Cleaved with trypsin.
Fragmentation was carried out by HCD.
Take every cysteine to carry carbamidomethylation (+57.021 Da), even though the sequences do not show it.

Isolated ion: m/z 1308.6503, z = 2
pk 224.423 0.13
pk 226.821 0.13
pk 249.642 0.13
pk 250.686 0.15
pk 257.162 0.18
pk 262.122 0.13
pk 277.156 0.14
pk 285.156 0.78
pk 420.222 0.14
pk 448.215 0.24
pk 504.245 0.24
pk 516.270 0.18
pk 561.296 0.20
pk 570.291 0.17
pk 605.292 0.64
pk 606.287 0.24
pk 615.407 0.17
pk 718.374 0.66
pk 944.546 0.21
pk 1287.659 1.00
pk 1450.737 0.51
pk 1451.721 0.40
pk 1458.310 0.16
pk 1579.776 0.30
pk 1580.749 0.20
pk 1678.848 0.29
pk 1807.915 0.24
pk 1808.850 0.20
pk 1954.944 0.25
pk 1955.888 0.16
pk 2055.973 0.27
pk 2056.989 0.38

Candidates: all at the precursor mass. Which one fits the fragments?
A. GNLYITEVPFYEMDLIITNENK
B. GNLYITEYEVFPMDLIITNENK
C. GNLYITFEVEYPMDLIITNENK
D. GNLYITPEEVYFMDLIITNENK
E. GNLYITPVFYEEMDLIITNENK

The answer is GNLYITFEVEYPMDLIITNENK, option C. The counts of b and y ions that match are 9 for A, 10 for B, 13 for C, 9 for D and 9 for E.

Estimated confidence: 99%
Marked peaks:
- 1287.659: y11
- 285.156: b3
- 718.374: y6
- 605.292: y5
- 1450.737: y12
- 2056.989: y17 M+1
- 1579.776: y13
- 1678.848: y14
- 2055.973: y17
- 1954.944: y16
- 504.245: y4
- 448.215: b4
- 944.546: y8
- 561.296: b5
- 257.162: a3
- 420.222: a4
- 277.156: int. LY